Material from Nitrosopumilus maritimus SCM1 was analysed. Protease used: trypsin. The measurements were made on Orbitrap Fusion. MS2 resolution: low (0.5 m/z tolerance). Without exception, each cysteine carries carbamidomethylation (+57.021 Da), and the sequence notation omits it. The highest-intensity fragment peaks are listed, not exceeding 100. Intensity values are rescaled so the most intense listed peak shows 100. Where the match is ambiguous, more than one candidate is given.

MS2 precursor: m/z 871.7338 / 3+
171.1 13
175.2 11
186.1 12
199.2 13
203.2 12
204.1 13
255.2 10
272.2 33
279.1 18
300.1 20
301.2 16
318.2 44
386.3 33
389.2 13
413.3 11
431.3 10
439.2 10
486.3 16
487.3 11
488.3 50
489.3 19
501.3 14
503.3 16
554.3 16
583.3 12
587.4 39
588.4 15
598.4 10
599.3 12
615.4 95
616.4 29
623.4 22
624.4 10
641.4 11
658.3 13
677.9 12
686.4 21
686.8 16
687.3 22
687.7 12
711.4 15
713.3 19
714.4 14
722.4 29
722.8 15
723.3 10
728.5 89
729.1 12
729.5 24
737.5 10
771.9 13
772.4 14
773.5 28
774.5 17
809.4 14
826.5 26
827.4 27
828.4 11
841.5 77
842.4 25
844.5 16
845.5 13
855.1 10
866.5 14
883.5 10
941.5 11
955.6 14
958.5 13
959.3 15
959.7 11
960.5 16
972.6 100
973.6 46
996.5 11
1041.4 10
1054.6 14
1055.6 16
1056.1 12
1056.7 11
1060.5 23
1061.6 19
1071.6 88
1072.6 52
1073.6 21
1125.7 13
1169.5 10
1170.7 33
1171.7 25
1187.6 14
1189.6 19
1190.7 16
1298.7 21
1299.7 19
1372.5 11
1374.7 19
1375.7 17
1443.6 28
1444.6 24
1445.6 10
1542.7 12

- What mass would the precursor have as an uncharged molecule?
  In daltons, 2612.180, from (m/z − 1.00728) × 3.

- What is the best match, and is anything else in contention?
  1. YDMGSSGEMTQGAGAVVMLLNDNPR (confidence 99%)

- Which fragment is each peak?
  - y1, 175.2
- y2-NH3, 255.2
- y2, 272.2
- b2, 279.1
- y3, 386.3
- a4, 439.2
- y4, 501.3
- b5, 554.3
- y5, 615.4
- y5 M+1, 616.4
- b13++, 658.3
- b14++, 686.8
- y6-NH3, 711.4
- b15++, 722.4
- y6, 728.5
- b16++, 771.9
- b8-H2O, 809.4
- b8, 827.4
- y7, 841.5
- y7 M+1, 842.4
- y8-NH3, 955.6
- y18++ or b9, 958.5
- y8, 972.6
- y8 M+1, 973.6
- b10-H2O, 1041.4
- y9-NH3, 1054.6
- y9, 1071.6
- y9 M+1, 1072.6
- b11-H2O, 1169.5
- y10, 1170.7
- b11, 1187.6
- y12, 1298.7
- y12 M+1, 1299.7
- b14, 1372.5
- b15, 1443.6
- b15 M+1, 1444.6
- b16, 1542.7

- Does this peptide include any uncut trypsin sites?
  No, none.

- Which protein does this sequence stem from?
  Hydroxymethylglutaryl-CoA synthase (Nmar_0828, A9A5L3), residues 153 to 177.

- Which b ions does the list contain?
  b2, b5, b8, b11, b13, b14, b15 and b16.

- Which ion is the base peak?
  m/z 972.6 is due to y8, that is, the last 8 residues (MLLNDNPR), charge 1+.